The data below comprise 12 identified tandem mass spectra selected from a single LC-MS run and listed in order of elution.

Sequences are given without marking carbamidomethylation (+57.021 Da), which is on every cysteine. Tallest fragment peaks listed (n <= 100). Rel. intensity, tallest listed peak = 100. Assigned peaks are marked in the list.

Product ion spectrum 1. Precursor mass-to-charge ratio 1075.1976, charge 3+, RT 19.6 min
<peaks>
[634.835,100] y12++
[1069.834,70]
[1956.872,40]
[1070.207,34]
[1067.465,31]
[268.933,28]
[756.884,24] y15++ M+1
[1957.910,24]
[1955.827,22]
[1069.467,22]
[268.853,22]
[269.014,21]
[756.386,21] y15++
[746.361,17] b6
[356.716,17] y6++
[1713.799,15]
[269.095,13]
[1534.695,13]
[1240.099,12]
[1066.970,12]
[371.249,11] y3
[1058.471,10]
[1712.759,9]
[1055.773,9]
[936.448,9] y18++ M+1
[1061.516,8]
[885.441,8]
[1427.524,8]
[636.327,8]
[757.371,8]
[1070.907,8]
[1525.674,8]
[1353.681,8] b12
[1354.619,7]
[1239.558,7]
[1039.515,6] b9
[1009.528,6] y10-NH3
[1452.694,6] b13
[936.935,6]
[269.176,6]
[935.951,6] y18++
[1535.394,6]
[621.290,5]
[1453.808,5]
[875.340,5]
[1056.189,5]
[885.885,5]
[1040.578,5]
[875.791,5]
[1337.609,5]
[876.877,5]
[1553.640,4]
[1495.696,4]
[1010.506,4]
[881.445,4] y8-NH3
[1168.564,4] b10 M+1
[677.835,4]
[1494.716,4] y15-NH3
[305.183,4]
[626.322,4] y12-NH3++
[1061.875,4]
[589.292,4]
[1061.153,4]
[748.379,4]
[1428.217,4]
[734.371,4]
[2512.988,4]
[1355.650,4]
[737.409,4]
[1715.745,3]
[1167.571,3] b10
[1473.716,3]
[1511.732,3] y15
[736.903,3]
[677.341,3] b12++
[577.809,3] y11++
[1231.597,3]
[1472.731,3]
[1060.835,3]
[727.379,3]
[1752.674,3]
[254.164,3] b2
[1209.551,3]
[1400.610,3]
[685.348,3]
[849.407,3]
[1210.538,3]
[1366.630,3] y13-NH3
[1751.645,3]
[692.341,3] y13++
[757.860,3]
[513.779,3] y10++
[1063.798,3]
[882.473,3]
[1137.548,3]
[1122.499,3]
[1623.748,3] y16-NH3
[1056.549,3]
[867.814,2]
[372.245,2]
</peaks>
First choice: RPQYSNPPVQGEVMEGADNQGAGEQGRPVR (90%)
PTMs: none; Matched intensity: 29%; Bond coverage: 13 of 29; From protein: Y-box-binding protein 1 (YBX1, P67809); Position in protein: 205-234

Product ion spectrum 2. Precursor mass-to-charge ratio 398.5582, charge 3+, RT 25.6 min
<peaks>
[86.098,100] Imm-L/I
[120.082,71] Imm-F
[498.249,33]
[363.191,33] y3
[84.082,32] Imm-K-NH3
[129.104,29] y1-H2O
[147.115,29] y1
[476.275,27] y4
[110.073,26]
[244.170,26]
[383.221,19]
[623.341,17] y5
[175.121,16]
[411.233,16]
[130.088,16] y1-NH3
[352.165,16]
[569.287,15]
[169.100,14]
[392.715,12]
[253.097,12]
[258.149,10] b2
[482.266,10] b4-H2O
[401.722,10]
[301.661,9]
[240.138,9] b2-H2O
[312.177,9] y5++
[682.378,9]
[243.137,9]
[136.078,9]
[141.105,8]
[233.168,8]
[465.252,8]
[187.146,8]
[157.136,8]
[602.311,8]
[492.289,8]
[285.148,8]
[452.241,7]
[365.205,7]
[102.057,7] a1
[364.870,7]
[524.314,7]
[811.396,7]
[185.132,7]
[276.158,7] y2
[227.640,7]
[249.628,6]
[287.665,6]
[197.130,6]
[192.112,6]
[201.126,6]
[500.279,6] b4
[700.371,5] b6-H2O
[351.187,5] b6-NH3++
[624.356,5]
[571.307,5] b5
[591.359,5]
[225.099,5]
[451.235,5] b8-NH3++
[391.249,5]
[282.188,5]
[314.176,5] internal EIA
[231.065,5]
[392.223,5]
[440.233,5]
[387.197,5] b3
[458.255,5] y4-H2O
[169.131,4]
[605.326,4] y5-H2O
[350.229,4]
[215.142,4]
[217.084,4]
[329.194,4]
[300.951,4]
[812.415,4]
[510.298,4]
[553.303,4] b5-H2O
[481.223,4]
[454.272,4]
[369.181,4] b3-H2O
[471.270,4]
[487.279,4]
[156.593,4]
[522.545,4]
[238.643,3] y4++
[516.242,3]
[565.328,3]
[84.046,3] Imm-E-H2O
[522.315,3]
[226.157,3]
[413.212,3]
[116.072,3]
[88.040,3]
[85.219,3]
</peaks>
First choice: EKEIAFLSEK (99%)
PTMs: none; Matched intensity: 47%; Bond coverage: 8 of 9; From protein: Inhibitor of nuclear factor kappa-B kinase-interacting protein (IKBIP, Q70UQ0); Position in protein: 316-325

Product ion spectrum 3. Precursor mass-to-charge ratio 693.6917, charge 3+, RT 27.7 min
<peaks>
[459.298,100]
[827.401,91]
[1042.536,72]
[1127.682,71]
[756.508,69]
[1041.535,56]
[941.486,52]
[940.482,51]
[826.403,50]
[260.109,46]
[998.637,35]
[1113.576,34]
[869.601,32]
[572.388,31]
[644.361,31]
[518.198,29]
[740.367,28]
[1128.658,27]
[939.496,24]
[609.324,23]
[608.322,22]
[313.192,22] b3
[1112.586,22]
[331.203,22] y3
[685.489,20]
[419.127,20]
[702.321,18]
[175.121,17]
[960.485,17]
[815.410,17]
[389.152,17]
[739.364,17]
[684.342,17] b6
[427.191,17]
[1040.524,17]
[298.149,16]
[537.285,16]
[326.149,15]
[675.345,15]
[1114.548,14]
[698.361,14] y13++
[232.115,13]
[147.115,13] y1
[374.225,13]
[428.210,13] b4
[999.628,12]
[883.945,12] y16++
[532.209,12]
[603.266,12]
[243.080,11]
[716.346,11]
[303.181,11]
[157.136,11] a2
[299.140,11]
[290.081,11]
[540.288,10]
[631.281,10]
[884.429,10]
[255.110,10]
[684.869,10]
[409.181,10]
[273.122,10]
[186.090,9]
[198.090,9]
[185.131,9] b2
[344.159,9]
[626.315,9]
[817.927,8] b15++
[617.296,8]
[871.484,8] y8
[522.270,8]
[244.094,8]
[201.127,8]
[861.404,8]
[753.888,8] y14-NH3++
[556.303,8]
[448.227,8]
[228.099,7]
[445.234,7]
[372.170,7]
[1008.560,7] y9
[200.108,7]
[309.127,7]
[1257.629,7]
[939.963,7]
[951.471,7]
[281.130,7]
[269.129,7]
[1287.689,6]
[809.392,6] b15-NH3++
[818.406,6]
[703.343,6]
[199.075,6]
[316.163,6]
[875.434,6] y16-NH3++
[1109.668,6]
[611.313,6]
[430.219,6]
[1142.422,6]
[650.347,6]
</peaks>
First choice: LAQDQQGCGIHAIELNPSK (90%)
PTMs: only the fixed ones; Matched intensity: 10%; Bond coverage: 9 of 18; From protein: DDB1- and CUL4-associated factor 12-like protein 1 (DCAF12L1, Q5VU92); Position in protein: 143-161
Probably mixed in: VCEEIAIIPSKK, 2+, precursor 693.90. Ions: b2 260.109, b3 389.152, y4 459.298, b4 518.198, y5 572.388, b5 631.281, b6 702.321, y7 756.508, b7 815.410, y9 998.637, b10 1112.586, y10 1127.682

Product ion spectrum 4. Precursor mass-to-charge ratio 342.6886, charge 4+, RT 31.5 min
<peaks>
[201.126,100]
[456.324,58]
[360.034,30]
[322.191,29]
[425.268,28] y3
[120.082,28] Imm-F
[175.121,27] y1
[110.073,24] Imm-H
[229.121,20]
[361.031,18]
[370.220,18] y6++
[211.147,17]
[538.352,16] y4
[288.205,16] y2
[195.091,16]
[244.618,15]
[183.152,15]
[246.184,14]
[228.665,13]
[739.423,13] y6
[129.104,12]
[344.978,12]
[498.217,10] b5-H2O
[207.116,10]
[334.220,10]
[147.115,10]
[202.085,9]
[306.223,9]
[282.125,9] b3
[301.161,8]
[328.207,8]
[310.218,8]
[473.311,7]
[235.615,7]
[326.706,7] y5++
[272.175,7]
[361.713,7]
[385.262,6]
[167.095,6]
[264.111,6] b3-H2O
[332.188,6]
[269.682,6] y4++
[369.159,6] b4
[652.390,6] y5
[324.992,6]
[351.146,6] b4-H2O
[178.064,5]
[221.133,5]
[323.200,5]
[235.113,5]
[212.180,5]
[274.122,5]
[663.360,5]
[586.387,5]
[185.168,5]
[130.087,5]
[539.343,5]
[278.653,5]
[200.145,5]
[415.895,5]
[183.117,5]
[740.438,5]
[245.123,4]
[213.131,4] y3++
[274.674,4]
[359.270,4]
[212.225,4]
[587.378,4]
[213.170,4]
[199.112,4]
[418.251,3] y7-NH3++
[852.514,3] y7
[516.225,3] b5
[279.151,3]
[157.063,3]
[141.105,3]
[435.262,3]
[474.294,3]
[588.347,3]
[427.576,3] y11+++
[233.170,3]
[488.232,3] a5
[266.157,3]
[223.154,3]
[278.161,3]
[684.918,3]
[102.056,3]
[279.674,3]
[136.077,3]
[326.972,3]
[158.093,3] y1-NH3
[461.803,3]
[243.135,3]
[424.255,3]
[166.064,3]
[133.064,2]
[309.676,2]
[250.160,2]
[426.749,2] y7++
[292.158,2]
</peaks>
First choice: SGHSFLSNLHLR (99%)
PTMs: none; Matched intensity: 27%; Bond coverage: 10 of 11; From protein: Tumor necrosis factor ligand superfamily member 10 (TNFSF10, P50591); Position in protein: 159-170

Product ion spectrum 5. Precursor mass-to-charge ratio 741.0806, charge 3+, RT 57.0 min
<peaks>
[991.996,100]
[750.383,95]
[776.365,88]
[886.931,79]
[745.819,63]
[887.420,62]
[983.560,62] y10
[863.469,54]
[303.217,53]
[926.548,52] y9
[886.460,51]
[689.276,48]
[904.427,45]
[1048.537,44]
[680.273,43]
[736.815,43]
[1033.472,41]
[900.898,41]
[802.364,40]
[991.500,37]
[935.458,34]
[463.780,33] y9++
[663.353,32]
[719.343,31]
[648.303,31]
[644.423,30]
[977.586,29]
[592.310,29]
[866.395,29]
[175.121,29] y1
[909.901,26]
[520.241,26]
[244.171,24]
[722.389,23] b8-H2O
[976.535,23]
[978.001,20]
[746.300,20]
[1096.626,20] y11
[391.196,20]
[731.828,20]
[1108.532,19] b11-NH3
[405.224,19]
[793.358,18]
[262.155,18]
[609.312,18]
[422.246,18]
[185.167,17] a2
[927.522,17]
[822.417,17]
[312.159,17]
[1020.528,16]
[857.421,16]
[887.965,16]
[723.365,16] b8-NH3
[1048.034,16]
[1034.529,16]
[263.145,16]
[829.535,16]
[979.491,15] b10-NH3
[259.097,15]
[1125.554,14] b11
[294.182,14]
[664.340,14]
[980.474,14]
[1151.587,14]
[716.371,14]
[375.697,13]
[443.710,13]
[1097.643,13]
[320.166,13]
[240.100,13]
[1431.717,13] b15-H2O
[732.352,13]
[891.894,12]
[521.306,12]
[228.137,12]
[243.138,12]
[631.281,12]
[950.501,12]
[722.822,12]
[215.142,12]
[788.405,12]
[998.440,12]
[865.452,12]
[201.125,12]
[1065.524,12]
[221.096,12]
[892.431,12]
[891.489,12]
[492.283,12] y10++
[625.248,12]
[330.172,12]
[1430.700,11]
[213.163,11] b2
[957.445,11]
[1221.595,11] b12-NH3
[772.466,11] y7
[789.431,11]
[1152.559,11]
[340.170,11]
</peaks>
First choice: VLSGGPTQQQELGPGQGSVLLR (90%)
PTMs: none; Matched intensity: 14%; Bond coverage: 6 of 21; From protein: Collagen alpha-1(VII) chain (COL7A1, Q02388); Position in protein: 362-383

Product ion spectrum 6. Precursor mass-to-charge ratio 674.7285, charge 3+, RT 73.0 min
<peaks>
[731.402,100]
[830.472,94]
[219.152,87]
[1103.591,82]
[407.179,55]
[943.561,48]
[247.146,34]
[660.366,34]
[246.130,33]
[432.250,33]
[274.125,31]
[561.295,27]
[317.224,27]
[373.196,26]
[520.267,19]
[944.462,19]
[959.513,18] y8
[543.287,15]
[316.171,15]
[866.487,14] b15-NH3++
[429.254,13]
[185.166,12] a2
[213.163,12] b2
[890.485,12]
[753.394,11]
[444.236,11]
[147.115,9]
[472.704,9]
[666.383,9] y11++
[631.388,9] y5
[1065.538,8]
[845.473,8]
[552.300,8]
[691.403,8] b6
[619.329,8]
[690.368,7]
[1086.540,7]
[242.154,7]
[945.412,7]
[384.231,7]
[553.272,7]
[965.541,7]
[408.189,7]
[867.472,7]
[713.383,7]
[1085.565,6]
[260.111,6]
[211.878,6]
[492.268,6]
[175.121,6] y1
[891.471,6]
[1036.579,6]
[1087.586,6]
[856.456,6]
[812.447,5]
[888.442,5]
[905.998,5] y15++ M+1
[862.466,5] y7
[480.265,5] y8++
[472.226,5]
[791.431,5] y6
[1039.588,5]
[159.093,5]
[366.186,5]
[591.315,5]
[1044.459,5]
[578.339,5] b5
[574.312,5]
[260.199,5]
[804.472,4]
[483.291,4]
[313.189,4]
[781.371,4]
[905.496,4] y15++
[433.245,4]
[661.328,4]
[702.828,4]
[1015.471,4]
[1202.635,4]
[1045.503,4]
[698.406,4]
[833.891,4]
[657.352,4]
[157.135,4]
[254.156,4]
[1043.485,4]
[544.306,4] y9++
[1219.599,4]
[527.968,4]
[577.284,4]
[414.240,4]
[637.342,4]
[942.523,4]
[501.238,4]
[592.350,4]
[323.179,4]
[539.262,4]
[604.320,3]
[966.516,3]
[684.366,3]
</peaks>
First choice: IVVEHIIMKPACPLFVR (90%)
PTMs: only the fixed ones; Matched intensity: 9%; Bond coverage: 9 of 16; From protein: Transmembrane protein 33 (TMEM33, P57088); Position in protein: 213-229

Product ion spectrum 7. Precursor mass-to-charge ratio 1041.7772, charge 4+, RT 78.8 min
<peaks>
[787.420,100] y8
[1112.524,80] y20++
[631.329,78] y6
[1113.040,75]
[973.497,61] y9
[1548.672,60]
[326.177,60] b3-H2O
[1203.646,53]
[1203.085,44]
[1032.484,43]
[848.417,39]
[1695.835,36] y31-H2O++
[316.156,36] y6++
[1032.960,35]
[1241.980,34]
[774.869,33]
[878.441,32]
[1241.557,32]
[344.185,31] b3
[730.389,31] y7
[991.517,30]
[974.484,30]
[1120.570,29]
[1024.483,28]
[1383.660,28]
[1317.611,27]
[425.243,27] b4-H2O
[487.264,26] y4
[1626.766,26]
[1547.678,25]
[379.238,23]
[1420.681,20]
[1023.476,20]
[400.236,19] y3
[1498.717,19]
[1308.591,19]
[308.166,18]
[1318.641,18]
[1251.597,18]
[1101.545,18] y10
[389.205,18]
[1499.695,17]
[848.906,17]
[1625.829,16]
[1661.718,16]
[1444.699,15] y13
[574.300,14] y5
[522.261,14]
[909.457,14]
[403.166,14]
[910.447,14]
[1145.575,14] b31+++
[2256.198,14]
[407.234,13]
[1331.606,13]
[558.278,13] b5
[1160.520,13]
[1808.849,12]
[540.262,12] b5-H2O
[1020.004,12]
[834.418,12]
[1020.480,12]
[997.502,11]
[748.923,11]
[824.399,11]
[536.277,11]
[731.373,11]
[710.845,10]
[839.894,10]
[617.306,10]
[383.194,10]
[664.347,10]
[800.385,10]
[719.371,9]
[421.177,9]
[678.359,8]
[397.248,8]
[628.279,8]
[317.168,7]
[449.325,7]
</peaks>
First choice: ELTVDPTAAGDVRPIMHHPPNQIDDLETQWGVGSSPQR (90%)
PTMs: none; Matched intensity: 35%; Bond coverage: 12 of 37; From protein: Kinesin-like protein KIF2A (KIF2A, O00139); Position in protein: 552-589

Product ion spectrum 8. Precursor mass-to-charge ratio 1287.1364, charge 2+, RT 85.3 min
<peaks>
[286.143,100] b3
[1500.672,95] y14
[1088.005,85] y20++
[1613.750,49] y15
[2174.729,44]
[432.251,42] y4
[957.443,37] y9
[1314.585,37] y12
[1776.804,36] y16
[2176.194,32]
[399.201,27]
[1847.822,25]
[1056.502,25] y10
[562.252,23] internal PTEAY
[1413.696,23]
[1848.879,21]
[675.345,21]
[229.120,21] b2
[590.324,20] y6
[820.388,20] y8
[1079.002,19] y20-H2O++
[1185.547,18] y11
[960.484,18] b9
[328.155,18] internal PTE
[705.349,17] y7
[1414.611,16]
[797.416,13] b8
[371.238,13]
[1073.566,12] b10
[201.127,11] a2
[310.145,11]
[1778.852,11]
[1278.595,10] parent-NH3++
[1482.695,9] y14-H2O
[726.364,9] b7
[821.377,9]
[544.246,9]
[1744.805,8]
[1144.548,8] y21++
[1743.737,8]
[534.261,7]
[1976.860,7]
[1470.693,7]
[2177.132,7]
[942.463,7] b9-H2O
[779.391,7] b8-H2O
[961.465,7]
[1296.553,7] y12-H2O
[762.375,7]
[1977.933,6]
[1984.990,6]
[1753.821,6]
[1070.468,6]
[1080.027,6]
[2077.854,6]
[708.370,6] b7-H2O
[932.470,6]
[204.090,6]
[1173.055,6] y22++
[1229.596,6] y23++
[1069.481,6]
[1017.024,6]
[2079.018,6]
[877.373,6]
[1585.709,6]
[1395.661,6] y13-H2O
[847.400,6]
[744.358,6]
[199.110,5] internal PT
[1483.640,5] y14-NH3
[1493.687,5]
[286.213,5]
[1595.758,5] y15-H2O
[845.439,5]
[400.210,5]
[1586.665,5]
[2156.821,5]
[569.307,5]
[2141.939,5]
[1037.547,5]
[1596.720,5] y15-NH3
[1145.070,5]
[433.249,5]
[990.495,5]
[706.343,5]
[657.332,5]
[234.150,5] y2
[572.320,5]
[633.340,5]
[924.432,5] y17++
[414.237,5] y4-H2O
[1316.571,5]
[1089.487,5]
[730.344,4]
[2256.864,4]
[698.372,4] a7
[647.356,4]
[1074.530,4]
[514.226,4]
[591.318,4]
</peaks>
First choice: DLGLPTEAYISVEEVHDDGTPTSK (99%)
PTMs: none; Matched intensity: 61%; Bond coverage: 17 of 23; From protein: 26S proteasome non-ATPase regulatory subunit 7 (PSMD7, P51665); Position in protein: 130-153

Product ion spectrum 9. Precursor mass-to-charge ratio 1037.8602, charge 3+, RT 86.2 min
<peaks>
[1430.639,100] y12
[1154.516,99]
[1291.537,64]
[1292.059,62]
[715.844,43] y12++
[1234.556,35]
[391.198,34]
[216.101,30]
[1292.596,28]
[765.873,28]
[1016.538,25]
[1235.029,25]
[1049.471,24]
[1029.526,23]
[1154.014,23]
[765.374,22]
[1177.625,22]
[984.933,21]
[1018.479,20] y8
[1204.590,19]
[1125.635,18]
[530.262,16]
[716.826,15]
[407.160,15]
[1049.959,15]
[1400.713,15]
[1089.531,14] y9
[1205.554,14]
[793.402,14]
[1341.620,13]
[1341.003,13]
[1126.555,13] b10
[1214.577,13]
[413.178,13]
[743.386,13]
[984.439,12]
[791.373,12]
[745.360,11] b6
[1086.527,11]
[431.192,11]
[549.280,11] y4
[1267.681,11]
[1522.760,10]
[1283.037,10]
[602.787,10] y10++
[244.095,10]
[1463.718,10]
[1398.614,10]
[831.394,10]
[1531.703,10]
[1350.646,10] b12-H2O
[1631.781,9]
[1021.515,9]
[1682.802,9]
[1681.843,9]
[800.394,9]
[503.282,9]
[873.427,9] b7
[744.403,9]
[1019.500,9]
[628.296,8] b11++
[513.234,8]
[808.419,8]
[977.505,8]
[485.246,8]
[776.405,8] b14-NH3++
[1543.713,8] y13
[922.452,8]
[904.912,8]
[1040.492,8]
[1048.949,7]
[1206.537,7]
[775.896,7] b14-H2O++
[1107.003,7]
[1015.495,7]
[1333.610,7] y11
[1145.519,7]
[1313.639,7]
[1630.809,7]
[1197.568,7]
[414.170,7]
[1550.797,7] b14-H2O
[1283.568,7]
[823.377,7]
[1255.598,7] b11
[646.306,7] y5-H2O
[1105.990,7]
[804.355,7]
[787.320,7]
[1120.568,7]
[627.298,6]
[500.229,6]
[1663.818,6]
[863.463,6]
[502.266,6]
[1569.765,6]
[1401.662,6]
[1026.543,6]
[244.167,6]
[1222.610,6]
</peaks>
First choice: MKEEQVQGPVELLSIPEDAPEKDWTSR (90%)
PTMs: none; Matched intensity: 20%; Bond coverage: 11 of 26; From protein: ESF1 homolog (ESF1, Q9H501); Position in protein: 394-420

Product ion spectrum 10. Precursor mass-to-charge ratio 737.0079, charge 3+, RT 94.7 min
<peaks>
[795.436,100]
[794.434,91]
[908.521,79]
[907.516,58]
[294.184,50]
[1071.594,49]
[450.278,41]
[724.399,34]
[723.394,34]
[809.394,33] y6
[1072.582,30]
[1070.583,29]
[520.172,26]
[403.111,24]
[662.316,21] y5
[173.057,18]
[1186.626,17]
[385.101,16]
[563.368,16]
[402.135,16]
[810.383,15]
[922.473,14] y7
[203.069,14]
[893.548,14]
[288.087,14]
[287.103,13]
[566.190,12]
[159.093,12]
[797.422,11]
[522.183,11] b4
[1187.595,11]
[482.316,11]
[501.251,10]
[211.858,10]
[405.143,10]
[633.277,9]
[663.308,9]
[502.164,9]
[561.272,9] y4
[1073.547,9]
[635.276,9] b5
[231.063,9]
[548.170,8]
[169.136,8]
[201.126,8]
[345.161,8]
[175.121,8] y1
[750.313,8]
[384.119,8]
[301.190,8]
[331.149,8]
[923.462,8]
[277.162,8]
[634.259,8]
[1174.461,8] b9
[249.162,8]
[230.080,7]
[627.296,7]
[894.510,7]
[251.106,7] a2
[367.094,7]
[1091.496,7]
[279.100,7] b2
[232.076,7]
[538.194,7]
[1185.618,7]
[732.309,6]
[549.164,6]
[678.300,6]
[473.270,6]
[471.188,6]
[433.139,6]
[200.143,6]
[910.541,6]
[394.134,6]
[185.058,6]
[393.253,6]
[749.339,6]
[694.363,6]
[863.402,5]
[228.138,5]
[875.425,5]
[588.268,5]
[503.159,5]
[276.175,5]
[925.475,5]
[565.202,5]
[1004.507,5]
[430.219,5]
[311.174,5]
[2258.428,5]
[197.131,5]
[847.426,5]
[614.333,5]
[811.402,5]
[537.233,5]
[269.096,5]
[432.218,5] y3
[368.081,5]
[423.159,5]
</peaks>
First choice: YDQDLCYTDILFTEQER (90%)
PTMs: only the fixed ones; Matched intensity: 9%; Bond coverage: 10 of 16; From protein: 116 kDa U5 small nuclear ribonucleoprotein component (EFTUD2, Q15029); Position in protein: 161-177

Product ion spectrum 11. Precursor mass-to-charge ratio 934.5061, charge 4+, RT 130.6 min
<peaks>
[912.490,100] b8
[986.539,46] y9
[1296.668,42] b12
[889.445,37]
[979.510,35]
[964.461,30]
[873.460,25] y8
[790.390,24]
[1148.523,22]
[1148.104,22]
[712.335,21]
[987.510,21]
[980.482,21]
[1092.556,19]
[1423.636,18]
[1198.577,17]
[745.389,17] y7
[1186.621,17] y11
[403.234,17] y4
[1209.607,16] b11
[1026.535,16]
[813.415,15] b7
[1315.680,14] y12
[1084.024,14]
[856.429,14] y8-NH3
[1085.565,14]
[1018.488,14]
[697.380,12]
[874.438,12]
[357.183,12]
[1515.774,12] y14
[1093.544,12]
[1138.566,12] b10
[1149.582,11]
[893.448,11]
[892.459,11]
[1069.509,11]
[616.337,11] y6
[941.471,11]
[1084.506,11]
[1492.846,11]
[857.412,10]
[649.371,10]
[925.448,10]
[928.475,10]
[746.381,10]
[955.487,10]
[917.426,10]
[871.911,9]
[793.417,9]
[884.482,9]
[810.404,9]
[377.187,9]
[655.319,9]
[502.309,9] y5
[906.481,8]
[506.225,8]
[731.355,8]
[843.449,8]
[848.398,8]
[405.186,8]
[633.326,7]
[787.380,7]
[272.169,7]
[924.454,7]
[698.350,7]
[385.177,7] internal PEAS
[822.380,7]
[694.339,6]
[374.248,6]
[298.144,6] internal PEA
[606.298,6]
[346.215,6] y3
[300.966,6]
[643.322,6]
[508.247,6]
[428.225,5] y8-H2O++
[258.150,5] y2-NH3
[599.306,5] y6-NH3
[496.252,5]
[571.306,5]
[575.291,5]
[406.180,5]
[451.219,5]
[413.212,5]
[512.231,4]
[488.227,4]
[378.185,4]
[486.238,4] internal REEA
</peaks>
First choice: VVEREEAVPEASPVTQAGASVITVETVIQENVGAQK (90%)
PTMs: none; Matched intensity: 35%; Bond coverage: 15 of 35; From protein: Band 4.1-like protein 2 (EPB41L2, O43491); Position in protein: 787-822

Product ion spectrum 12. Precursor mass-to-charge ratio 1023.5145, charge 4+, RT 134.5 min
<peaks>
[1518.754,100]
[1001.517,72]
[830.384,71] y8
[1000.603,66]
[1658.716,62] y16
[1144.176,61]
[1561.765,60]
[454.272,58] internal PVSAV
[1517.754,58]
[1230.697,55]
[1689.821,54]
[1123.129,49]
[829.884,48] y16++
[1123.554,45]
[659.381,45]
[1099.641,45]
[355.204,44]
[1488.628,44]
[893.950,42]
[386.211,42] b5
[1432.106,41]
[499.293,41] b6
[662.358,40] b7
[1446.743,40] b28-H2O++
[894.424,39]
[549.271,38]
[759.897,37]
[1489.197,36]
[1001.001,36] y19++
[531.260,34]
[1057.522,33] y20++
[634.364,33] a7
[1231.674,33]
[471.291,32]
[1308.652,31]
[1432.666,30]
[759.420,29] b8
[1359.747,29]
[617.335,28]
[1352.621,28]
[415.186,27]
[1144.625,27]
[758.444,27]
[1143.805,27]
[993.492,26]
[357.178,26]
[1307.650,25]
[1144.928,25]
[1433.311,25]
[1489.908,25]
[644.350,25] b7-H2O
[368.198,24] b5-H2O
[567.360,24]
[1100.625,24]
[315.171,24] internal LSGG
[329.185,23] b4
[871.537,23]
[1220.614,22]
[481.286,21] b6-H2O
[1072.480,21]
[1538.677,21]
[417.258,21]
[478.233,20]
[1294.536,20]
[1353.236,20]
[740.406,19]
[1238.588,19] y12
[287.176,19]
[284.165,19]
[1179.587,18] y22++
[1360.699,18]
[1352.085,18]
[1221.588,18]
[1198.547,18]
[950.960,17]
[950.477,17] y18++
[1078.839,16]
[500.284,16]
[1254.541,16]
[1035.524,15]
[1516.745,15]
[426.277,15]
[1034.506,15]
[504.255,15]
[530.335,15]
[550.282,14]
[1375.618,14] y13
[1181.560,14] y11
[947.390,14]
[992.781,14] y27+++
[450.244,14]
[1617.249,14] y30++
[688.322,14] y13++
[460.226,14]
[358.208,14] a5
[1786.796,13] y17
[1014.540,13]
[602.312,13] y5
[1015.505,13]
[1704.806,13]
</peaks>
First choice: ALSGGLYPVSAVLCDDDIMLTIKPGEHGSTYGGNPLGCR (90%)
PTMs: only the fixed ones; Matched intensity: 28%; Bond coverage: 18 of 38; From protein: Ornithine aminotransferase, mitochondrial (OAT, P04181); Position in protein: 293-331

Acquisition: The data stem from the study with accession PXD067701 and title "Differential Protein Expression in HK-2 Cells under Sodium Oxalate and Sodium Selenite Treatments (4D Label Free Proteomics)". Source species: Homo sapiens. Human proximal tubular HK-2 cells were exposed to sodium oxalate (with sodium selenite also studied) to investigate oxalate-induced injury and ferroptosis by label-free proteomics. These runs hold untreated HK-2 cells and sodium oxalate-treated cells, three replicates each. Experimental condition: strain: HK-2; material: cells; treatment: sodium oxalate. Peptides were generated by digestion with trypsin. Spectra were recorded on Q Exactive using HCD fragmentation.